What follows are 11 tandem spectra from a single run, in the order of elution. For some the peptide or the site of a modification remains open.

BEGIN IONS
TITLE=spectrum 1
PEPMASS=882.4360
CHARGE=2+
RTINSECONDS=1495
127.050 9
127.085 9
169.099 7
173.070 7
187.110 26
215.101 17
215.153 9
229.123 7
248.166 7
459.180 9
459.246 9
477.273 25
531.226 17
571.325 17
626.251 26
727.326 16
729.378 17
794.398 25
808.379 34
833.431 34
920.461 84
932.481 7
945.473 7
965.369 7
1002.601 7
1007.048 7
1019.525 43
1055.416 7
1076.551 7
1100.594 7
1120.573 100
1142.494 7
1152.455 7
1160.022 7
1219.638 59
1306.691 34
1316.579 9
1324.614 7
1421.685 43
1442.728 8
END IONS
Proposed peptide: DVQDSVTVSNEIQTTK
Certainty: 0.99
Next best: nothing close
Assignments: 477.27 = y4 | 833.43 = y7 | 920.46 = y8 | 1019.53 = y9 | 1120.57 = y10 | 1219.64 = y11 | 1306.69 = y12 | 1421.69 = y13 | 215.10 = b2 | 459.25 = y4-H2O | 727.33 = b7-H2O | 187.11 = a2

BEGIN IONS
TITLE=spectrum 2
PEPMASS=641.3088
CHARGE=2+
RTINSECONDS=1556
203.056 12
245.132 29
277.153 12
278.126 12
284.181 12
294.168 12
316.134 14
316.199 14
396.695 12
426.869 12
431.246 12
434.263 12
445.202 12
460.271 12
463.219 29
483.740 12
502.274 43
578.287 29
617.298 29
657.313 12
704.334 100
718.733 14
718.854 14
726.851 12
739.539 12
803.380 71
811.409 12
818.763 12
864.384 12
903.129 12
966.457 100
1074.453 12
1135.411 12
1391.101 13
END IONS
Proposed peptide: SDLYVSDAFHK
Certainty: 0.99
Next best: nothing close
Assignments: 284.18 = y2 | 431.25 = y3 | 502.27 = y4 | 617.30 = y5 | 704.33 = y6 | 803.38 = y7 | 966.46 = y8 | 483.74 = y8 2+ | 578.29 = b5 | 277.15 = int LY

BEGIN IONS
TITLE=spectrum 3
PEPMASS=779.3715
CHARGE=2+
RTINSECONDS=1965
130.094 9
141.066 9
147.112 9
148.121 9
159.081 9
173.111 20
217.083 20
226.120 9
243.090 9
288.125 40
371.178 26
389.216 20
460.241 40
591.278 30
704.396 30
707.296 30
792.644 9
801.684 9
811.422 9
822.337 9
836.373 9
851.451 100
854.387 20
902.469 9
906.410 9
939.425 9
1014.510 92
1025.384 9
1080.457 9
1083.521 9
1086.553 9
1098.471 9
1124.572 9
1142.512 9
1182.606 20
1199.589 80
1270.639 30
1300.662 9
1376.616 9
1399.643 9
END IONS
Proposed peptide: ASEAGQYFLMAQNK
Certainty: 0.99
Next best: nothing close
Assignments: 147.11 = y1 | 389.22 = y3 | 460.24 = y4 | 591.28 = y5 | 704.40 = y6 | 851.45 = y7 | 1014.51 = y8 | 1199.59 = y10 | 1270.64 = y11 | 1399.64 = y12 | 159.08 = b2 | 288.13 = b3 | 707.30 = b7 | 854.39 = b8 | 1098.47 = b10 | 1182.61 = y10-NH3 | 141.07 = b2-H2O | 836.37 = b8-H2O | 1080.46 = b10-H2O | 217.08 = int SE

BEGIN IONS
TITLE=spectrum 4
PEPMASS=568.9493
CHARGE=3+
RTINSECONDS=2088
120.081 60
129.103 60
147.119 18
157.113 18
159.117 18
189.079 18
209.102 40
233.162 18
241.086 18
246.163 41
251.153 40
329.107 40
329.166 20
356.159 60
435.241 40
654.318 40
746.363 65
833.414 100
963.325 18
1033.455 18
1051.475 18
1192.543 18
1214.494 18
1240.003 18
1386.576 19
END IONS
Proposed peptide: AHFLQGAFSEEELAR
Certainty: 0.90
Next best: nothing close
Assignments: 246.16 = y2 | 746.36 = y6 | 833.41 = y7 | 1051.48 = y9 | 209.10 = b2 | 356.16 = b3 | 654.32 = b6 | 1033.46 = y9-H2O | 120.08 = immonium F

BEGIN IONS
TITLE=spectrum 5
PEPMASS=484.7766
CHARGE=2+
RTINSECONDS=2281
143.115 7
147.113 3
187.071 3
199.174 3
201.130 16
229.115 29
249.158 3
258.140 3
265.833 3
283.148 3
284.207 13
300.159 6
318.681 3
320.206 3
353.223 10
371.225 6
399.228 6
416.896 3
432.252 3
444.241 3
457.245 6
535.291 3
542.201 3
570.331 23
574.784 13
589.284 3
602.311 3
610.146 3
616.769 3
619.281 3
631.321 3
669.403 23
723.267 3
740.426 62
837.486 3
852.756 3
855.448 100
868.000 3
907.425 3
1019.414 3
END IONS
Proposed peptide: IDAVLYFK
Certainty: 0.99
Next best: nothing close
Assignments: 147.11 = y1 | 457.25 = y3 | 570.33 = y4 | 669.40 = y5 | 740.43 = y6 | 855.45 = y7 | 229.12 = b2 | 300.16 = b3 | 399.23 = b4 | 201.13 = a2 | 371.23 = a4 | 187.07 = int DA

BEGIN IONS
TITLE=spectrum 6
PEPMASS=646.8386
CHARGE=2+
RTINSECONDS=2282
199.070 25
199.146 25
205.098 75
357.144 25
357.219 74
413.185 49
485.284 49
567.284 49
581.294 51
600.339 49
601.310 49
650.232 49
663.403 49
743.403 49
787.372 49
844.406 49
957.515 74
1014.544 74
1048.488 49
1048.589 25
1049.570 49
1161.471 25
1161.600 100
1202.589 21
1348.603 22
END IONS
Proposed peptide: DKLKDEDLGFL
Certainty: 0.99
Next best: nothing close
Assignments: 1049.57 = y9 | 357.22 = b3 | 600.34 = b5 | 844.41 = b7 | 957.52 = b8 | 1014.54 = b9 | 1161.60 = b10 | 581.29 = b10 2+ | 205.10 = int GF

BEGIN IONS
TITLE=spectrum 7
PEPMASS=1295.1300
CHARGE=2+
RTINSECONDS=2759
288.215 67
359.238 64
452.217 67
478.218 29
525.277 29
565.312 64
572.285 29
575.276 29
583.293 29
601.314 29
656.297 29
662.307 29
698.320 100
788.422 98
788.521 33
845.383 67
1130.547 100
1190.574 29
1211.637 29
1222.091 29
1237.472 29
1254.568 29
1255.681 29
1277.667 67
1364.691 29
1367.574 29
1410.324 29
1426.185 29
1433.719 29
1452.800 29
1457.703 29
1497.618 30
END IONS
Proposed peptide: ESGPVLDM(ox)PVPSSFNDITQEAALR
Certainty: 0.90
Next best: nothing close
Assignments: 359.24 = y3 | 788.42 = y7 | 1130.55 = y10 | 1277.67 = y11 | 1364.69 = y12 | 583.29 = b6 | 698.32 = b7 | 845.38 = b8 | 1433.72 = y13-H2O | 1222.09 = y23-NH3 2+ | 452.22 = b5-H2O | 565.31 = b6-H2O

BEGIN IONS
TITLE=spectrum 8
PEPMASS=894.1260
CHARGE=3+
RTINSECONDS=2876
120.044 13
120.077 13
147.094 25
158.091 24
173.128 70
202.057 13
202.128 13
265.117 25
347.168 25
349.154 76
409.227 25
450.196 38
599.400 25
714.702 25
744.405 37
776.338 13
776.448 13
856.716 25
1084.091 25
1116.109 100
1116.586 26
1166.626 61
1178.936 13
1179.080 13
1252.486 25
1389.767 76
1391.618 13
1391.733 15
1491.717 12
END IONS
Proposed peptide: NAYTPQEIM(ox)GGIPNSEHLLPELLK
Certainty: 0.60
Next best: anything else - 0.40
Assignments: 599.40 = y5 | 1389.77 = y12 | 1116.11 = y20 2+ | 1166.63 = y21 2+ | 349.15 = b3 | 450.20 = b4 | 1084.09 = y20-CH4SO 2+ | 158.09 = a2 | 265.12 = int YT

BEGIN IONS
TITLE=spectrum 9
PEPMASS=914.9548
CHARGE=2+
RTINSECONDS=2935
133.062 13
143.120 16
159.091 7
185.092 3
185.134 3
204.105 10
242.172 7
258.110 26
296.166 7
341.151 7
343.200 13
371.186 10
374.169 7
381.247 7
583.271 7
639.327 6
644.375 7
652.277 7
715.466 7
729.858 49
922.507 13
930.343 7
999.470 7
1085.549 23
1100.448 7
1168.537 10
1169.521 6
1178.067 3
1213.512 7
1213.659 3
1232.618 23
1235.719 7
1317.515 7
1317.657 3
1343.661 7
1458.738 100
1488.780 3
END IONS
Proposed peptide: AEGIPEFYDYDVALVK
Certainty: 0.90
Next best: nothing close
Assignments: 644.38 = y6 | 922.51 = y8 | 1085.55 = y9 | 1232.62 = y10 | 1458.74 = y12 | 729.86 = y12 2+ | 258.11 = b3 | 371.19 = b4 | 1343.66 = y11-H2O | 343.20 = a4 | 374.17 = int PEF

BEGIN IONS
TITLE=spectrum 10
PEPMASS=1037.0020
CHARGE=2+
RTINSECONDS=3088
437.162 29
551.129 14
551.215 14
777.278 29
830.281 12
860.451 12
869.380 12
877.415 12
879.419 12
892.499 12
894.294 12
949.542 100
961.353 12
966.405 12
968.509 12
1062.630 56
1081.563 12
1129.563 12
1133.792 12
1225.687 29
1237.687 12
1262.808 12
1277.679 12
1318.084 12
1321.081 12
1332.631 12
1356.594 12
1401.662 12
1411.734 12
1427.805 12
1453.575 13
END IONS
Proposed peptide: VDSDMNDAYLGYASAVILR
Certainty: 0.90
Next best: nothing close
Assignments: 892.50 = y8 | 949.54 = y9 | 1062.63 = y10 | 1225.69 = y11 | 1411.73 = y13 | 777.28 = b7 | 877.42 = y16-H2O 2+ | 830.28 = b8-H2O

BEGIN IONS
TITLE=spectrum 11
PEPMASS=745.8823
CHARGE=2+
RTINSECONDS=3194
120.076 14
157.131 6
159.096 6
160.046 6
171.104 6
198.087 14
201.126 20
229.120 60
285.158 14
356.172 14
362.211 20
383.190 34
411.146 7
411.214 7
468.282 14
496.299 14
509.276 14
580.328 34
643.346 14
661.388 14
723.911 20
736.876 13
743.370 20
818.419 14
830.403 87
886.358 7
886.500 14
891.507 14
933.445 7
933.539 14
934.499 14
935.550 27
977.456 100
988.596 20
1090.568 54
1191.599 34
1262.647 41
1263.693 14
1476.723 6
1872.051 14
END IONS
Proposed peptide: DLATLFSYAFNTK
Certainty: 0.99
Next best: nothing close
Assignments: 362.21 = y3 | 509.28 = y4 | 580.33 = y5 | 743.37 = y6 | 830.40 = y7 | 977.46 = y8 | 1090.57 = y9 | 1191.60 = y10 | 1262.65 = y11 | 229.12 = b2 | 383.19 = b4-H2O | 496.30 = b5-H2O | 643.35 = b6-H2O | 201.13 = a2 | 736.88 = p-H2O 2+

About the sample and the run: This one is from Mus musculus. The study tests whether the secretome (soluble factors and extracellular vesicles) of spleen-derived mouse macrophages polarized with different stimuli supports neuronal growth and recovery after spinal cord injury. Proteomics compares the secreted proteins of macrophages polarized with IFN-γ+LPS, IL-4+IL-13 or IL-10+TGF-β1. The peptides result from digestion with trypsin. The peptides were measured on TripleTOF 6600.